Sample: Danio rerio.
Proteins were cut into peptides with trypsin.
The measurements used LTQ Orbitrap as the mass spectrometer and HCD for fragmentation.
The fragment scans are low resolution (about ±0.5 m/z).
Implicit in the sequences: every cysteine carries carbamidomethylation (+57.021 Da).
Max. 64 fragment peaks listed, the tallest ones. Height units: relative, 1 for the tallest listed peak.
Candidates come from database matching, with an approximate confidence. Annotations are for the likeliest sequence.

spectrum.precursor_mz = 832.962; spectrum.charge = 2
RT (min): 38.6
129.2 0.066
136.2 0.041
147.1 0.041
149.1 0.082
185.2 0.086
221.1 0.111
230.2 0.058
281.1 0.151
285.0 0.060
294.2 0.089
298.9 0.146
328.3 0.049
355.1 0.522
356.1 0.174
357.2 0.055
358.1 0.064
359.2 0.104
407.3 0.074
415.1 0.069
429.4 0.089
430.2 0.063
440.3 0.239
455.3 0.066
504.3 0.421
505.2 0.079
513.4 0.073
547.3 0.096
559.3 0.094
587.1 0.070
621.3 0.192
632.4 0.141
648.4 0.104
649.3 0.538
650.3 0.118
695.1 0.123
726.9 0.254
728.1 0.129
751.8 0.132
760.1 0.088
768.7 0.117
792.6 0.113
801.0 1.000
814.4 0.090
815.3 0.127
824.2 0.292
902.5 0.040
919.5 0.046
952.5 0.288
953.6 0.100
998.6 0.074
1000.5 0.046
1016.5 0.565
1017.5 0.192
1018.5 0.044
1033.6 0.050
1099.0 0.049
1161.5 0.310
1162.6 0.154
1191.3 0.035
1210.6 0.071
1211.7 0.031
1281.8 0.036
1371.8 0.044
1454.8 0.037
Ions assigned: 147.1 is y1, 185.2 is a2, 294.2 is y2, 407.3 is y3, 455.3 is b5, 504.3 is y4, 505.2 is y4 iso1, 632.4 is y5, 649.3 is b7, 650.3 is b7 iso1, 726.9 is y14++, 760.1 is b15++, 814.4 is y7-H2O, 815.3 is b9-H2O, 824.2 is p-H2O++, 919.5 is y8, 998.6 is y9-H2O, 1016.5 is y9, 1017.5 is y9 iso1, 1033.6 is b11, 1161.5 is b12, 1162.6 is b12 iso1, 1210.6 is y11, 1211.7 is y11 iso1, 1281.8 is y12, 1371.8 is b14
Proposed peptide: VLGNAGHPSSLKPIM[+15.9949]K
Confidence: 99%
PTMs: oxidation on M15; Elemental formula: C73H125N21O21S; Monoisotopic mass: 1663.9080 Da; Share of listed intensity explained: 45%; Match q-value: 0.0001; Taxon: Danio rerio; Neutral mass: 1663.909 Da